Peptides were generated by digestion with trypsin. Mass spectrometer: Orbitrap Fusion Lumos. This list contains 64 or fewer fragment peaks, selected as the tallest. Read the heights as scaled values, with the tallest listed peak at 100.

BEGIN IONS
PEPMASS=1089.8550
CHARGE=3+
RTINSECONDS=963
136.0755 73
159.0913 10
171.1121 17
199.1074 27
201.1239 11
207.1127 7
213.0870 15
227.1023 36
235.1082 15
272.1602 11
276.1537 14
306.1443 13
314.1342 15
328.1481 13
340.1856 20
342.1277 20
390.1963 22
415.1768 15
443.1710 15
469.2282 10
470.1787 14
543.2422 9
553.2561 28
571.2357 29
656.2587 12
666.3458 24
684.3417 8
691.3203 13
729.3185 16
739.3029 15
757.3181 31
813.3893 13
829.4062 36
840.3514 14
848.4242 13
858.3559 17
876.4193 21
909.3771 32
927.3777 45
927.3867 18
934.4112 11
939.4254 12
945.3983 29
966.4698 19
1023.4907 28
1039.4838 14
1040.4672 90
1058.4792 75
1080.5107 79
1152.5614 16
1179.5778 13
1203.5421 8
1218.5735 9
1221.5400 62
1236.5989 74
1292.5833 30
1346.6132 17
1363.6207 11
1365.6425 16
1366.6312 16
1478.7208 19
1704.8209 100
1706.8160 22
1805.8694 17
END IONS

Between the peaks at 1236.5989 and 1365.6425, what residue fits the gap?
For a gap of 129.0436, the match is glutamate (E), with residue mass 129.0426.

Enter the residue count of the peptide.
It has 30 residues.

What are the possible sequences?
TPDEGAWTSIYAAVTPELEGVGGHYLYNEK, probability 90% or PTDEGAWTSIYAAVTPELEGVGGHYLYNEK, probability 10%

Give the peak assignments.
Y immonium 136.0755; W immonium 159.0913; a2 171.1121; b2 199.1074; internal SI 201.1239; internal YA-CO 207.1127; internal PD 213.0870; internal PE 227.1023; internal YA 235.1082; internal AVT 272.1602; y2 276.1537; internal YAA 306.1443; b3 314.1342; internal TPE 328.1481; internal PEL 340.1856; internal PDE 342.1277; y3 390.1963; b4 443.1710; internal PELE 469.2282; a6 543.2422; y4 553.2561; b6 571.2357; y5 666.3458; a7 729.3185; b7-H2O 739.3029; b7 757.3181; y6 829.4062; b8-H2O 840.3514; b8 858.3559; b9-H2O 927.3867; b9 945.3983; y7 966.4698; y8 1023.4907; b10-H2O 1040.4672; b10 1058.4792; y9 1080.5107; y10 1179.5778; b11-H2O 1203.5421; y11-H2O 1218.5735; b11 1221.5400; y11 1236.5989; b12 1292.5833; b13 1363.6207; y12 1365.6425; y13 1478.7208; y15 1704.8209; y16 1805.8694

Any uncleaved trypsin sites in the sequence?
No site was missed.

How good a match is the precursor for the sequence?
The expected m/z is 1089.8542, making the error +0.7 ppm.

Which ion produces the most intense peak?
What appears at m/z 1704.8209 is y15, namely the last 15 residues (PELEGVGGHYLYNEK), charge 1+.

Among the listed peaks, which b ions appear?
b2, b3, b4, b6, b7, b8, b9, b10, b11, b12 and b13.